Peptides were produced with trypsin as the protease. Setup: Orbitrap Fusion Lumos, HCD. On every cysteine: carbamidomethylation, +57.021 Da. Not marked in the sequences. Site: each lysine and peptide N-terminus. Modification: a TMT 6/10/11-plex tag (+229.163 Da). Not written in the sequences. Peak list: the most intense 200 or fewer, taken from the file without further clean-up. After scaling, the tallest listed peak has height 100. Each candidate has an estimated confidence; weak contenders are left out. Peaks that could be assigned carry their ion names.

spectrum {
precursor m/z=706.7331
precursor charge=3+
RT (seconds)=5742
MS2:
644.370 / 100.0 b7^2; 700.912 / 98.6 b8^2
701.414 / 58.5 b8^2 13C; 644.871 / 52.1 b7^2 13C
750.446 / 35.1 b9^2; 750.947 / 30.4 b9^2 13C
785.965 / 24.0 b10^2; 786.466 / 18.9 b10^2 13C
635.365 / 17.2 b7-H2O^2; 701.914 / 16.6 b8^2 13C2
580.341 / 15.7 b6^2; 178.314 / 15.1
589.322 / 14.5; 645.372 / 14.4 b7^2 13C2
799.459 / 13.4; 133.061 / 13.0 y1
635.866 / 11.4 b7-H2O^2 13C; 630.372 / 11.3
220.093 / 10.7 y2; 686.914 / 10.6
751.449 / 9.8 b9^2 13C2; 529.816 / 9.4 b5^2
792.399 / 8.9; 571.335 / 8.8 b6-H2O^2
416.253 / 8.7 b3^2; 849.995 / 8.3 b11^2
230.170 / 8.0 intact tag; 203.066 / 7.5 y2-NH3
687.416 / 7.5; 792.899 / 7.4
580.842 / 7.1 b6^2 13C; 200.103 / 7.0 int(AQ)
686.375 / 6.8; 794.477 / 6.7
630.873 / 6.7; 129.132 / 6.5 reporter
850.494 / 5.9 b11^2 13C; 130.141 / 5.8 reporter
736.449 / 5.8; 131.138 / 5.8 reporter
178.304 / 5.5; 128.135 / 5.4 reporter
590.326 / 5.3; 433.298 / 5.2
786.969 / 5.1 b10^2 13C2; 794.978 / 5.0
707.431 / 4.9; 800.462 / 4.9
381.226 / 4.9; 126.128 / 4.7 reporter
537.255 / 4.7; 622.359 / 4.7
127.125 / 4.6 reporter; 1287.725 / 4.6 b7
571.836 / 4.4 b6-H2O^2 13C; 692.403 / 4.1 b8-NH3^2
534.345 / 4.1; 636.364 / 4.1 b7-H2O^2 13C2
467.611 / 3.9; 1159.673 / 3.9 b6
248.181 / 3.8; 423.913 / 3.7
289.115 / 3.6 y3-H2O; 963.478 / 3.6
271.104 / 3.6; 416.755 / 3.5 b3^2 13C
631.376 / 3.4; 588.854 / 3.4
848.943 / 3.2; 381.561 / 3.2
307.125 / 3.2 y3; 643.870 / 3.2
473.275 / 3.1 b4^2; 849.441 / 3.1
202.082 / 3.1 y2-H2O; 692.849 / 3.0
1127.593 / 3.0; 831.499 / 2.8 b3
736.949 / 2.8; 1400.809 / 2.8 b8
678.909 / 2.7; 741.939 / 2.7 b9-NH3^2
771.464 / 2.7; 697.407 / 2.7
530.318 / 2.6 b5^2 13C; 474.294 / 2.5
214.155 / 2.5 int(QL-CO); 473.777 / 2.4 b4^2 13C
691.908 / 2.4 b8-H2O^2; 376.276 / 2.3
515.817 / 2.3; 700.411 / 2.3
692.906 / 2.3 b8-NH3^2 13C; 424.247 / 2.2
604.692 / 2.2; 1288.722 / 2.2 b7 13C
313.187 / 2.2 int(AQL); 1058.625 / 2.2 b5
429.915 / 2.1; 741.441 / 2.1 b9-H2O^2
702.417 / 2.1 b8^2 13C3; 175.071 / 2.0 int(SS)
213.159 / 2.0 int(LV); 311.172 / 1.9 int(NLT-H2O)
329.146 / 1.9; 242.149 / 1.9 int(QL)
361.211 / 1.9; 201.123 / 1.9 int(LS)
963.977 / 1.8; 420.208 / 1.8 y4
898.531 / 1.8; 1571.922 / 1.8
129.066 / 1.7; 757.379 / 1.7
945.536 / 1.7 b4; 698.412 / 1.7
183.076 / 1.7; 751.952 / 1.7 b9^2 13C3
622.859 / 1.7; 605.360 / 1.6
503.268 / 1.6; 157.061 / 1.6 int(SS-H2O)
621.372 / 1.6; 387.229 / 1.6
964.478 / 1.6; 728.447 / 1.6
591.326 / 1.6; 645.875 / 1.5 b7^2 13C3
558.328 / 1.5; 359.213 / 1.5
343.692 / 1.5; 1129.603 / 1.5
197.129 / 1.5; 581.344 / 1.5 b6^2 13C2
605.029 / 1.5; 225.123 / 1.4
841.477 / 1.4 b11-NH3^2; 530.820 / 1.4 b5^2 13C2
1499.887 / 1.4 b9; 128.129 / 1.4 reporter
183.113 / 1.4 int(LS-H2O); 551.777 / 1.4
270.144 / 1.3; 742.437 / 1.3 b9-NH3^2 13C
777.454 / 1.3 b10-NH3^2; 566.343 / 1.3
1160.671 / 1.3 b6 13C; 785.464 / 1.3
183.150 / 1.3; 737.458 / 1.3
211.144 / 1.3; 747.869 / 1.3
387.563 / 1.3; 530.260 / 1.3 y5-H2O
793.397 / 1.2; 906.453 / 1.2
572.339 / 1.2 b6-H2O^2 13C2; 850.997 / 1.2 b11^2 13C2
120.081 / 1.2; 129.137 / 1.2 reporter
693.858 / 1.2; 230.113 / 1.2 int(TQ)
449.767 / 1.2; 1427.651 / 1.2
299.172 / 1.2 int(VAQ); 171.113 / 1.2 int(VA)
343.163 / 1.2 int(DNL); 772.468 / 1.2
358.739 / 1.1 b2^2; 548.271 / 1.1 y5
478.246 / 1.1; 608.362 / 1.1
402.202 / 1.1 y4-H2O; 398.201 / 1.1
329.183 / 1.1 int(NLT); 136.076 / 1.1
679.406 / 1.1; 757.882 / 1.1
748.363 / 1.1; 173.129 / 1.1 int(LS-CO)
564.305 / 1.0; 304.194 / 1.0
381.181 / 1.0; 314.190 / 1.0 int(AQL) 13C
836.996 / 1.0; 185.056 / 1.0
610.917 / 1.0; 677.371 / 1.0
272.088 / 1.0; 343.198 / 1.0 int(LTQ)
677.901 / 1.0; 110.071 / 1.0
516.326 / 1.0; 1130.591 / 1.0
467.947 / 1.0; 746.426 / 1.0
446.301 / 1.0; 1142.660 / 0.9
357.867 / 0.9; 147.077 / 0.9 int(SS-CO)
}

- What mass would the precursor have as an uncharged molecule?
  First m/z − 1.00728, then × 3: 2117.177 Da.

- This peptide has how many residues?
  Length: 15 residues.

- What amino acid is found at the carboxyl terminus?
  N, asparagine.

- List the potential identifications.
  * KEDNLTQLVAQLSSN, probability 0.99

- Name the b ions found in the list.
  b2, b3, b4, b5, b6, b7, b8, b9, b10 and b11.

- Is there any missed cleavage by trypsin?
  The missed-cleavage count is 1, with no cut after K1.

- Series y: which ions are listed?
  y1, y2, y3, y4 and y5.